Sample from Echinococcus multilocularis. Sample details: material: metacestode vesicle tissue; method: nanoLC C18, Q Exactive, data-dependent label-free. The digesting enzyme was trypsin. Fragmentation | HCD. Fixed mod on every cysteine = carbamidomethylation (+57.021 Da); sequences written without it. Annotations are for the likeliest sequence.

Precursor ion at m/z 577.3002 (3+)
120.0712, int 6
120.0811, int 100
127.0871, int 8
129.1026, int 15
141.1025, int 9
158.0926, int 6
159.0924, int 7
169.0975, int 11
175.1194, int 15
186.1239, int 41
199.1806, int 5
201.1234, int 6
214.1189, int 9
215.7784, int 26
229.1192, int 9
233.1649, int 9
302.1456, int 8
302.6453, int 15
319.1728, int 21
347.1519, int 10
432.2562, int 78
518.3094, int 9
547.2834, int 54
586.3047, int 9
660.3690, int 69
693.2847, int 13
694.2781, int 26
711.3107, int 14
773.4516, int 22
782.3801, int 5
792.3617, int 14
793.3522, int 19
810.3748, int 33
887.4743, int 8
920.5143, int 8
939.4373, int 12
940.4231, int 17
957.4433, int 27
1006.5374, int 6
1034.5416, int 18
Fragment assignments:
Imm-F 120.0811
y1-NH3 158.0926
y1 175.1194
int LD-CO 201.1234
int LD 229.1192
y3-NH3 302.1456
y3 319.1728
b7-H2O++ 347.1519
y4 432.2562
y5 547.2834
y6 660.3690
b7-NH3 694.2781
b7 711.3107
y7 773.4516
a8 782.3801
b8-H2O 792.3617
b8-NH3 793.3522
b8 810.3748
y8 920.5143
b9-H2O 939.4373
b9-NH3 940.4231
b9 957.4433
Peptide: QSVHSGDVFILDLGSR, 99%
Modified residues: none
Calculated monoisotopic mass: 1728.8795 Da
Cleavages seen: 8 of 15
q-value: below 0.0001
Measured neutral mass: 1728.879 Da